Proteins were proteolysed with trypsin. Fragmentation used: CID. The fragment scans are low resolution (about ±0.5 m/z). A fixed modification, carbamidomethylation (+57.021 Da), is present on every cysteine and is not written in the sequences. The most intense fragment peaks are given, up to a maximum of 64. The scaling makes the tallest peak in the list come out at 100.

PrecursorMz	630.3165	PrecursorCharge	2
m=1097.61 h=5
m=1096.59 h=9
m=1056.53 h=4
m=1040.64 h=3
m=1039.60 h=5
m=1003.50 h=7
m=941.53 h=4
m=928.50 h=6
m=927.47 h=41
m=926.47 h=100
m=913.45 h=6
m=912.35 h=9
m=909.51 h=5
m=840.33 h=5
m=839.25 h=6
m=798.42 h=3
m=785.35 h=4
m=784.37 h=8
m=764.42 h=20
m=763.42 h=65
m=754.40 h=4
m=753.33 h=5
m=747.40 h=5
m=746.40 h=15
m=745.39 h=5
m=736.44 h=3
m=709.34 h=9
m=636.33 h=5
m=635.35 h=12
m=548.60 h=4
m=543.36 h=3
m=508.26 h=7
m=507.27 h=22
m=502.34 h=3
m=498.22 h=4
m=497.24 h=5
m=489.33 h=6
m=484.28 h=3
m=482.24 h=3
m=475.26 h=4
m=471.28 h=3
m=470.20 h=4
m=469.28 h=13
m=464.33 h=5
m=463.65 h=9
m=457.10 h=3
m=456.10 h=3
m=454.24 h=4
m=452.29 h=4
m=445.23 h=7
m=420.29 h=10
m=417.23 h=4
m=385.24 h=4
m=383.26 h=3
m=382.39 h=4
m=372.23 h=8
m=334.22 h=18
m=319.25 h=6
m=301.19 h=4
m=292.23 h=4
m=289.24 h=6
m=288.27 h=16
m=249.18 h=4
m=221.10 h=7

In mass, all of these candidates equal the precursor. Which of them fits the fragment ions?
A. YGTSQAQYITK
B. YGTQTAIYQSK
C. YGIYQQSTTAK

Choice C (YGIYQQSTTAK). Number of matched b and y ions: 6 for A, 7 for B and 17 for C.

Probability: 99%
Peak assignments: 221.10 [b2] | 301.19 [y3-H2O] | 319.25 [y3] | 334.22 [b3] | 420.29 [y4] | 463.65 [y8^2] | 469.28 [a4] | 489.33 [y5-H2O] | 497.24 [b4] | 507.27 [y5] | 508.26 [y5 iso1] | 635.35 [y6] | 636.33 [y6 iso1] | 736.44 [b6-NH3] | 745.39 [y7-H2O] | 746.40 [y7-NH3] | 747.40 [y7-NH3 iso1] | 753.33 [b6] | 763.42 [y7] | 764.42 [y7 iso1] | 909.51 [y8-NH3] | 926.47 [y8] | 927.47 [y8 iso1] | 941.53 [b8] | 1039.60 [y9] | 1040.64 [y9 iso1] | 1096.59 [y10] | 1097.61 [y10 iso1]